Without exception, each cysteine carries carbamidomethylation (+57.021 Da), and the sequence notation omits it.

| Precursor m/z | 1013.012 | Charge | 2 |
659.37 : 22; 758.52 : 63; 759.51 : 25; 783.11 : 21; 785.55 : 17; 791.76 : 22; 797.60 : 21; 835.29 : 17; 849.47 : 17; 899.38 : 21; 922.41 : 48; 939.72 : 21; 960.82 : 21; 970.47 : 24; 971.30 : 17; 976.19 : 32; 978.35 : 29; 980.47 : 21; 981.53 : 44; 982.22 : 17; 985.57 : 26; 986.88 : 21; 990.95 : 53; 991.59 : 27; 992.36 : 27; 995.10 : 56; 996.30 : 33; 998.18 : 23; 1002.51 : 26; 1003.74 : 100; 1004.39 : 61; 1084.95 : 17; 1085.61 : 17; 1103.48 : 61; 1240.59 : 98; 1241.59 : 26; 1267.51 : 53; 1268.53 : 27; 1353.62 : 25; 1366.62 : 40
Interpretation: VIDDNDIHTEDVGVGSIVK
Conf.: 99%
PTMs: none
Formula: C86H141N23O33
Bonds covered: 7 of 18
From protein: Transcription elongation factor GreA (greA, A0AAC9QTA2)
Taxon: Eubacterium limosum
Precursor neutral mass: 2024.009 Da
Peak labels:
y(7)	659.37
y(8)	758.52
y(10)	1002.51
y(11)	1103.48
y(12)	1240.59
y(13)	1353.62
y(16)^2	849.47
b(8)	922.41
b(11)	1267.51
b(12)	1366.62
prec-H2O^2	1003.74
y(8)+i	759.51
y(12)+i	1241.59
b(11)+i	1268.53

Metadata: The origin of the sample is Eubacterium limosum. Experimental condition: strain: ATCC 8486; genome: CP019962.1; material: cells; treatment: gamma-butyrobetaine as growth substrate; dose: 50 mM; medium: defined anaerobic low salt medium. Proteolytic enzyme: trypsin. Acquisition was done on Orbitrap Fusion. Expect fragment mass errors of up to 0.5 m/z.